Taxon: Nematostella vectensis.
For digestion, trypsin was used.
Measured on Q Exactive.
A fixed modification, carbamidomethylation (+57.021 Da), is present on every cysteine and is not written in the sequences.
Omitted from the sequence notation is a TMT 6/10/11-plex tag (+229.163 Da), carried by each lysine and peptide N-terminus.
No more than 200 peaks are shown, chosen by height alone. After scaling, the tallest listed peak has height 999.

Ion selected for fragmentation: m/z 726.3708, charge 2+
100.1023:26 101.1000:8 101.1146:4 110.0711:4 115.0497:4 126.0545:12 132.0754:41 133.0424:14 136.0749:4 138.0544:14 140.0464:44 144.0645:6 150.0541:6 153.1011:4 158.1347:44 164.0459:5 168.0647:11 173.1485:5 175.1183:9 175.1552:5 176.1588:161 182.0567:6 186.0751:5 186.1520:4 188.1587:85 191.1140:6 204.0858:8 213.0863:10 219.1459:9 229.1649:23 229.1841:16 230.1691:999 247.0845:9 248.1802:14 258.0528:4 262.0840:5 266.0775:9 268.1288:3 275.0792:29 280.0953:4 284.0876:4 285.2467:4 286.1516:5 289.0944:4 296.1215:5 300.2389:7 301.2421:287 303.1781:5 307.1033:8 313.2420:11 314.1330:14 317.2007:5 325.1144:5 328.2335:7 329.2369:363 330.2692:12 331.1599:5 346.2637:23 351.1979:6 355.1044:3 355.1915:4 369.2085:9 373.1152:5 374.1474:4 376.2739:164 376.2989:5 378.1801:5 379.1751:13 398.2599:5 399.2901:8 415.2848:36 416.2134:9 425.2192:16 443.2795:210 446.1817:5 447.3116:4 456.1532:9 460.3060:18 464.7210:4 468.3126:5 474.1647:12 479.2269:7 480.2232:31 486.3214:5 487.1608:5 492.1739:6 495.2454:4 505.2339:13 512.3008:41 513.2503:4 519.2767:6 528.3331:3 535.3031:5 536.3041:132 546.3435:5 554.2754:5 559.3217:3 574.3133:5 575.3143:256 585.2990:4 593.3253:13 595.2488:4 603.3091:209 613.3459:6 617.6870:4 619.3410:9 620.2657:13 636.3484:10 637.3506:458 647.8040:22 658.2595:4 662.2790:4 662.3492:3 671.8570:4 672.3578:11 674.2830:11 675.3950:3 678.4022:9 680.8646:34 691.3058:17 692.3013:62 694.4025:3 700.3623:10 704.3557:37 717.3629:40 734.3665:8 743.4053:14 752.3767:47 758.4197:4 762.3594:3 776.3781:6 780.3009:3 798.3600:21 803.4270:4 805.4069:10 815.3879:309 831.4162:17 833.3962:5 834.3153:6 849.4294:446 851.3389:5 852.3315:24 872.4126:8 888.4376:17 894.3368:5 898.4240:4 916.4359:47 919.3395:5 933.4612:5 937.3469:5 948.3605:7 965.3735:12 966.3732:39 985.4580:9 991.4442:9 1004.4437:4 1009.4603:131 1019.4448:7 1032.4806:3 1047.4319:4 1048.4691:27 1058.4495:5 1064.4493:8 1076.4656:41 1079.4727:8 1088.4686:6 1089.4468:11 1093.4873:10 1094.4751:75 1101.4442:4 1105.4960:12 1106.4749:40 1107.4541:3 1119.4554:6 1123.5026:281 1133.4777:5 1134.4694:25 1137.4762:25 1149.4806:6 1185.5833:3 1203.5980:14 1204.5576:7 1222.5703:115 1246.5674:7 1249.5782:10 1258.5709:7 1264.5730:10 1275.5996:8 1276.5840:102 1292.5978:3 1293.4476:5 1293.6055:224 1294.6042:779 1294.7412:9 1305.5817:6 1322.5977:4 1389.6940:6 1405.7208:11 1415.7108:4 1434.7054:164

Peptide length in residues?
8 residues.

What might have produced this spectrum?
VNCPDTCK
Conf.: 99%
Could also be: n/a

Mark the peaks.
  376.2739 y1
  536.3041 y2
  637.3506 y3
  752.3767 y4
  849.4294 y5
  425.2192 y5 2+
  1009.4603 y6
  505.2339 y6 2+
  1123.5026 y7
  329.2369 b1
  443.2795 b2
  603.3091 b3
  700.3623 b4
  815.3879 b5
  916.4359 b6
  1076.4656 b7
  519.2767 y2-NH3
  619.3410 y3-H2O
  734.3665 y4-H2O
  831.4162 y5-H2O
  416.2134 y5-H2O 2+
  991.4442 y6-H2O
  1105.4960 y7-H2O
  1106.4749 y7-NH3
  585.2990 b3-H2O
  798.3600 b5-NH3
  898.4240 b6-H2O
  1058.4495 b7-H2O
  301.2421 a1
  415.2848 a2
  575.3143 a3
  888.4376 a6
  1048.4691 a7
  717.3629 parent-H2O 2+
  213.0863 int PD
  247.0845 int NC-CO
  262.0840 int TC
  275.0792 int NC
  296.1215 int PDT-H2O
  314.1330 int PDT
  373.1152 int CPD
  474.1647 int CPDT
  487.1608 int NCPD
  133.0424 C(cam) immonium
  230.1691 cleaved tag